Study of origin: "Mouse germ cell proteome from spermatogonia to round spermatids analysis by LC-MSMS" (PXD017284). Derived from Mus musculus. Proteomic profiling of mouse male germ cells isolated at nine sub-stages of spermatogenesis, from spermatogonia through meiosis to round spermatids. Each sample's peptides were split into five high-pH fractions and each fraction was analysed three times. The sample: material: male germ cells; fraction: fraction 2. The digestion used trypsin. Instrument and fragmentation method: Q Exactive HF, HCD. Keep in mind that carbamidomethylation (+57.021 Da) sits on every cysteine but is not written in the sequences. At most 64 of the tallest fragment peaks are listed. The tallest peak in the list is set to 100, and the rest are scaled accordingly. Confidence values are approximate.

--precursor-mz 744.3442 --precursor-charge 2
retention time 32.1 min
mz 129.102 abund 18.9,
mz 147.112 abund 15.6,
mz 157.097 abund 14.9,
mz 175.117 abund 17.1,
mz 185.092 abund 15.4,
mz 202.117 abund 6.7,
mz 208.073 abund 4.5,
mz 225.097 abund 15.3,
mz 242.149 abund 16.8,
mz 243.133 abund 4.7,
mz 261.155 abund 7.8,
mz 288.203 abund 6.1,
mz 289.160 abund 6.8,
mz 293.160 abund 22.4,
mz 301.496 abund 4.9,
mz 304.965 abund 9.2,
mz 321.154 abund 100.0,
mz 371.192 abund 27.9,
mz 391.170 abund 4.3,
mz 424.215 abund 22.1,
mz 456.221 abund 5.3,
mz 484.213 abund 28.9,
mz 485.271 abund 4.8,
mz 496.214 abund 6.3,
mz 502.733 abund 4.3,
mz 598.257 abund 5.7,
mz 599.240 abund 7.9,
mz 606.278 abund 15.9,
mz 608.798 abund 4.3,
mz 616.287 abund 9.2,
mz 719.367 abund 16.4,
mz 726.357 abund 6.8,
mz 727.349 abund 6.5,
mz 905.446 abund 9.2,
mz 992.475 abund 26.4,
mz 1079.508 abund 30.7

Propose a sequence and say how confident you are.
SPSHSSWLSTEGGR [confident]

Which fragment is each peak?
157.097	a2
175.117	y1
185.092	b2
289.160	y3
391.170	b4-H2O
496.214	b5
606.278	y6
719.367	y7
905.446	y8
992.475	y9
1079.508	y10

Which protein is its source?
Rab11 family-interacting protein 5 (Rab11fip5, Q8R361), residues 278 to 291.

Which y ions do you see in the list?
y1, y3, y6, y7, y8, y9 and y10.

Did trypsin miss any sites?
No.